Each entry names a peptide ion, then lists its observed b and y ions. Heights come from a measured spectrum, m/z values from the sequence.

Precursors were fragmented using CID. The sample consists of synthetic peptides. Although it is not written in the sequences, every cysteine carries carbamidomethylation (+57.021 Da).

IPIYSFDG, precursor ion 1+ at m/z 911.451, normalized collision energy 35
324.2282 5 b3
338.1347 4 y3
425.1667 2 y4
487.2915 16 b4
574.3235 15 b5
588.2300 25 y5
701.3141 3 y6
721.3920 29 b6
798.3668 29 y7
836.4189 100 b7

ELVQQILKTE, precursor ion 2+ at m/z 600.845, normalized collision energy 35
243.1339 11 b2
249.1081 72 y2
342.2024 8 b3
377.2031 100 y3
430.2478 8 y7++
470.2609 9 b4
476.7949 14 b8++
479.7820 9 y8++
490.2871 46 y4
527.3188 49 b9++
536.3240 4 y9++
711.4036 33 b6
731.4298 18 y6
824.4876 91 b7
859.4883 20 y7
952.5826 63 b8
958.5568 11 y8
1053.6302 16 b9

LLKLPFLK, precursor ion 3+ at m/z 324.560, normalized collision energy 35
147.1128 3 y1
227.1754 14 b2
234.6808 2 b4++
252.6627 22 y4++
260.1969 7 y2
283.2072 3 b5++
309.2047 5 y5++
355.2704 4 b3
356.7415 2 b6++
373.2522 96 y6++
407.2653 13 y3
413.2835 1 b7++
429.7942 100 y7++
468.3544 8 b4
504.3181 11 y4
565.4072 1 b5
617.4021 9 y5

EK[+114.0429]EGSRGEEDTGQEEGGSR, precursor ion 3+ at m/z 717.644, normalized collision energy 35
262.1510 2 y2
319.1725 6 y3
372.1878 10 b2
376.1939 35 y4
381.6725 1 y7++
401.1961 3 b6++
460.7070 16 y9++
494.2281 1 b8++
501.2303 7 b3
505.2365 36 y5
518.2205 4 y10++
558.7495 4 b9++
582.7418 6 y11++
616.2629 14 b10++
634.2791 52 y6
645.2839 2 b5
647.2631 3 y12++
666.7867 16 b11++
675.7739 6 y13++
695.2975 11 b12++
753.8244 29 y14++
759.3268 8 b13++
762.3376 23 y7
797.3404 18 y15++
801.3849 2 b6
819.3591 50 y8
823.8481 13 b14++
825.8511 86 y16++
890.3724 100 y17++
916.8801 2 b16++
920.4068 30 y9
988.9069 2 b18++
1035.4337 9 y10
1164.4763 8 y11
1350.5404 1 y13

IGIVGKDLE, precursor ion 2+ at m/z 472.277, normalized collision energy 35
148.0604 8 y1
171.1128 7 b2
261.1445 4 y2
284.1969 35 b3
284.6945 6 b6++
342.2080 2 b7++
376.1714 4 y3
383.2653 29 b4
387.2238 30 y7++
398.7500 5 b8++
415.7346 2 y8++
440.2867 5 b5
504.2664 5 y4
561.2878 100 y5
568.3817 4 b6
660.3563 84 y6
683.4086 6 b7
773.4404 17 y7
796.4927 33 b8
830.4618 19 y8

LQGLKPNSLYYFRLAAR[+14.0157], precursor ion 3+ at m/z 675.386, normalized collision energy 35
242.1499 3 b2
299.1714 8 b3
412.2554 2 b4
444.2929 1 y4
455.7665 1 y7++
537.2982 2 y8++
540.3504 2 b5
557.8164 1 b10++
593.8402 1 y9++
637.4032 12 b6
639.3481 2 b11++
694.3777 2 y11++
742.9041 100 y12++
751.4461 2 b7
790.9328 1 b13++
806.9515 30 y13++
847.4749 2 b14++
863.4936 8 y14++
882.9934 2 b15++
892.0043 73 y15++
918.5120 4 b16++
956.0336 1 y16++

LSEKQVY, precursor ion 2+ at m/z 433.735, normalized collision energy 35
182.0812 61 y1
201.1234 16 b2
269.1552 1 y4++
281.1496 5 y2
330.1660 6 b3
333.6765 4 y5++
343.1976 8 b6++
377.1925 2 y6++
458.2609 2 b4
537.3031 6 y4
586.3195 9 b5
666.3457 38 y5
685.3879 100 b6
753.3777 12 y6